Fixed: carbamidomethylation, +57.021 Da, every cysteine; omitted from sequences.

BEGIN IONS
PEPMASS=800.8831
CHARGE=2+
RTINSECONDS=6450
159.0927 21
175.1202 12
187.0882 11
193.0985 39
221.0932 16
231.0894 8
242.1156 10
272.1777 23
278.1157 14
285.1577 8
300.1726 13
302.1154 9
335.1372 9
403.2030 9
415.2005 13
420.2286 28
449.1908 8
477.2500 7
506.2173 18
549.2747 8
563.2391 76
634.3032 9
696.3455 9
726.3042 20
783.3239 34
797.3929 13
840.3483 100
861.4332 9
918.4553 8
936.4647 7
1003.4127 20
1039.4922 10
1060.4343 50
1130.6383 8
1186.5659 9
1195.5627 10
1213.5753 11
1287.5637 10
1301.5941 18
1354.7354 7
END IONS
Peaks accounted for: {"imm W": 159.09, "a2": 272.18, "b2": 300.17, "y3-NH3": 403.20, "b3": 415.20, "y3": 420.23, "y4": 549.27, "y5": 696.35, "y6": 797.39, "y8": 1039.49, "y9": 1186.57, "y10": 1301.59}
Leading candidate: LWDFNQTFECIK
Confidence in the match: secure, 99%
Calculated monoisotopic mass: 1599.7392 Da
Precursor error: +7.8 ppm
Organism: Bombyx mori

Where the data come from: The sample was taken from Bombyx mori. Conditions of this sample: material: whole animal; time: egg, freshly laid (white); stage: egg. Proteins were subjected to digestion with trypsin. Acquired on Orbitrap Exploris 480 with HCD.